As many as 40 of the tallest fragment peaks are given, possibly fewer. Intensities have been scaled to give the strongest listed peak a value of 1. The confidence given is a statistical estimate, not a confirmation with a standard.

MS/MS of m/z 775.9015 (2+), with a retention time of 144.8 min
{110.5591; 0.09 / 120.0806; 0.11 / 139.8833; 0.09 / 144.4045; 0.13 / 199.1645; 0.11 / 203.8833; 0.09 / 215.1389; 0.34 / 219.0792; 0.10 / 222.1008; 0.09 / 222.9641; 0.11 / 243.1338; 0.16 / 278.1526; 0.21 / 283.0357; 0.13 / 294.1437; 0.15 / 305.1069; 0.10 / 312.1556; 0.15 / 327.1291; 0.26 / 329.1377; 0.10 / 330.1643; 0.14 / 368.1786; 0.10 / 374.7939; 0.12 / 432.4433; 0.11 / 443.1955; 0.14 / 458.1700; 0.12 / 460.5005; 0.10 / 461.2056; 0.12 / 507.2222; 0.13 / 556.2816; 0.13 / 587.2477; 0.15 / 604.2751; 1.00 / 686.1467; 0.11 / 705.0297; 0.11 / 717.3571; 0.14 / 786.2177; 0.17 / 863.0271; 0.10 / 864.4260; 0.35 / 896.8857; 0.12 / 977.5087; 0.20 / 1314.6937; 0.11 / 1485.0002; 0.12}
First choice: ELSMLIFLPNDMK
Est. probability: 99%
Modifications: none
Calculated monoisotopic mass: 1549.7884 Da
Share of listed intensity explained: 62%
Bond coverage: 9 of 12
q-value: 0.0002
From protein: Serpin B6 (LOC115569725, A0A671Z396)
Residues: 270-282
Species: Sparus aurata
Neutral mass: 1549.788 Da
Order not fixed by the main ion series: E1-L2, N10-D11, M12-K13
Matched peaks: 278.15 [y2], 507.22 [y4], 604.28 [y5], 717.36 [y6], 864.43 [y7], 977.51 [y8], 243.13 [b2], 330.16 [b3], 461.21 [b4], 587.25 [y5-17], 312.16 [b3-18], 443.20 [b4-18], 556.28 [b5-18], 215.14 [a2], 219.08 [internal SM], 327.13 [internal PND], 458.17 [internal PNDM], 120.08 [Imm-F]

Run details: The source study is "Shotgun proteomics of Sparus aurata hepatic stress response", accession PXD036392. The biological source of the sample is Sparus aurata. The digestion used trypsin. Data were collected on Q Exactive.